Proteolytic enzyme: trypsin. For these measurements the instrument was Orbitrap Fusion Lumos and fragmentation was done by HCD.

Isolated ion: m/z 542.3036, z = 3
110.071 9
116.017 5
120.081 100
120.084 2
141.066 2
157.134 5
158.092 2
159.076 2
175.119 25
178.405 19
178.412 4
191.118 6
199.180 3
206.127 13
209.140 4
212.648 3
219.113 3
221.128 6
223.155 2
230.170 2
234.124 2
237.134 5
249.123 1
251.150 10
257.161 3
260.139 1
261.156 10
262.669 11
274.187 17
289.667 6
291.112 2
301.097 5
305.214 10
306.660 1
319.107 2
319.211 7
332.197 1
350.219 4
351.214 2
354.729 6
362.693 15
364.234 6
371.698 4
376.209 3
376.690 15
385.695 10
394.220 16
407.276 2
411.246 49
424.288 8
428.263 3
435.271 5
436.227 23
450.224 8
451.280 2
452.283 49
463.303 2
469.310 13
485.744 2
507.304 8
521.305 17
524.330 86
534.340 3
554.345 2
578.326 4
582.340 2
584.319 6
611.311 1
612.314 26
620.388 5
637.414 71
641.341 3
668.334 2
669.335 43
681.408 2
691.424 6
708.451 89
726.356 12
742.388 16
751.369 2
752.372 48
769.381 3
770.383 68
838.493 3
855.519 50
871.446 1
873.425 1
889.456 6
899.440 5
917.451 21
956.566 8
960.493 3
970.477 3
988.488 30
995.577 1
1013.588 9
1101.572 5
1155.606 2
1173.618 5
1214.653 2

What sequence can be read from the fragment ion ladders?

The precursor ion (m/z 542.3036, charge 3+) has a neutral mass of 1623.889 Da.

Stepping through the y ions from the C-terminus, beginning from water plus a proton (19.018):
y1 175.119: +156.101 = R
y2 274.187: +99.068 = V
y3 411.246: +137.059 = H
y4 524.330: +113.084 = L/I
y5 637.414: +113.084 = L/I
y6 708.451: +71.037 = A
y7 855.519: +147.068 = F
y8 956.566: +101.047 = T
y9 1013.588: +57.022 = G
y10 1173.618: +160.030 = C(+57.02)
Going from the last y ion to the whole peptide (MH+): 451.28 = F with the terminal +304.21

Reading from the N-terminal end, the b series starts at a proton (1.007):
b1 452.283: +451.276 = F with the terminal +304.21
b2 612.314: +160.031 = C(+57.02)
b3 669.335: +57.021 = G
b4 770.383: +101.048 = T
b5 917.451: +147.068 = F
b6 988.488: +71.037 = A
b7 1101.572: +113.084 = L/I
b8 1214.653: +113.081 = L/I
How far from the last b ion to MH+ minus water? 392.23 = a gap, not read here

Peptide: [TMTpro]-FC[Carbamidomethyl]GTFAILHVR | calculated mass: 1623.888 Da. The mass differences alone cannot distinguish L from I.

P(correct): 99%
Assignments:
immonium H 110.071
immonium F 120.081
internal-GT-H2O 141.066
y1-NH3 158.092
internal-GT 159.076
y1 175.119
internal-FA-CO 191.118
y3++ 206.127
internal-HV-CO 209.140
internal-FA 219.113
internal-TF-CO 221.128
internal-LH-CO 223.155
internal-HV 237.134
internal-TF 249.123
internal-LH 251.150
y2-NH3 257.161
y4++ 262.669
y2 274.187
internal-C[Carbamidomethyl]GT-H2O 301.097
intact tag 305.214
internal-C[Carbamidomethyl]GT 319.107
y5++ 319.211
internal-FAI 332.197
internal-LHV 350.219
y6++ 354.729
internal-ILH 364.234
y3-NH3 394.220
y3 411.246
a1 424.288
y7++ 428.263
internal-AILH 435.271
b1 452.283
internal-ILHV 463.303
y4 524.330
a2 584.319
b2 612.314
y5-NH3 620.388
y5 637.414
a3 641.341
b3 669.335
y6-NH3 691.424
y6 708.451
a4 742.388
b4-H2O 752.372
b4 770.383
y7-NH3 838.493
y7 855.519
a5 889.456
b5-H2O 899.440
b5 917.451
y8 956.566
a6 960.493
b6-H2O 970.477
b6 988.488
y9-H2O 995.577
y9 1013.588
b7 1101.572
y10-H2O 1155.606
y10 1173.618
b8 1214.653